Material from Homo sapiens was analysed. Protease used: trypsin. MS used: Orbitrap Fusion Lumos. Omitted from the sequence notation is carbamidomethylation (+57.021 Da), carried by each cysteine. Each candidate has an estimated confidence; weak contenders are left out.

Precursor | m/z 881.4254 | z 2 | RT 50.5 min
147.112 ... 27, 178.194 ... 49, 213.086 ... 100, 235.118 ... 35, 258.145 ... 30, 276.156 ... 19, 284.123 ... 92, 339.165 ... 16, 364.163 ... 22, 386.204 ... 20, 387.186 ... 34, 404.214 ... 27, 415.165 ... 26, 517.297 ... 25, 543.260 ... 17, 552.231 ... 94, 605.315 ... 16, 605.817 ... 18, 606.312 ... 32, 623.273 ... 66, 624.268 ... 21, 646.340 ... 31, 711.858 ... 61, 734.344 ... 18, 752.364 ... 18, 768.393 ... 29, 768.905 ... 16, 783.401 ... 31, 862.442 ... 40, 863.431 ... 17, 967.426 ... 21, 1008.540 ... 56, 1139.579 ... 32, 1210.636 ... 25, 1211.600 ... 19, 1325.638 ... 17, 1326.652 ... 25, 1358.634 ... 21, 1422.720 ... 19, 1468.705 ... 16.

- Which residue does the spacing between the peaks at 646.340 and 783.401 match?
  It works out to 137.061, which fits histidine (H) (residue mass 137.059).

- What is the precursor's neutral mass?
  Subtract 1.00728 from the m/z and multiply the result by 2: 1760.836 Da.

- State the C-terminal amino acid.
  K, lysine.

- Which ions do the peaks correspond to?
  147.112 is y1 | 276.156 is y2 | 404.214 is y3 | 517.297 is y4 | 646.340 is y5 | 783.401 is y6 | 1008.540 is y8 | 1139.579 is y9 | 1210.636 is y10 | 605.817 is y10^2 | 1325.638 is y11 | 1422.720 is y12 | 711.858 is y12^2 | 768.393 is y13^2 | 552.231 is b5 | 623.273 is b6 | 1358.634 is b12 | 258.145 is y2-H2O | 386.204 is y3-H2O | 387.186 is y3-NH3 | 862.442 is y7-H2O | 863.431 is y7-NH3 | 1468.705 is b13-H2O | 213.086 is PD internal | 235.118 is PH internal | 284.123 is PDA internal | 364.163 is PHE internal | 415.165 is PDAM internal | 543.260 is PDAMK internal | 734.344 is PHEIQE internal | 1326.652 is y11 isotope

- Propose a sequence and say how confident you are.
  [-17.0265]-QDLPDAMKPHEIQEK
Estimated probability: 99%
Other contenders: nothing close

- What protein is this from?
  ADP-ribosylation factor 6 (ARF6, P62330), residues 124 to 138.

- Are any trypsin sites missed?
  Missed sites: 0.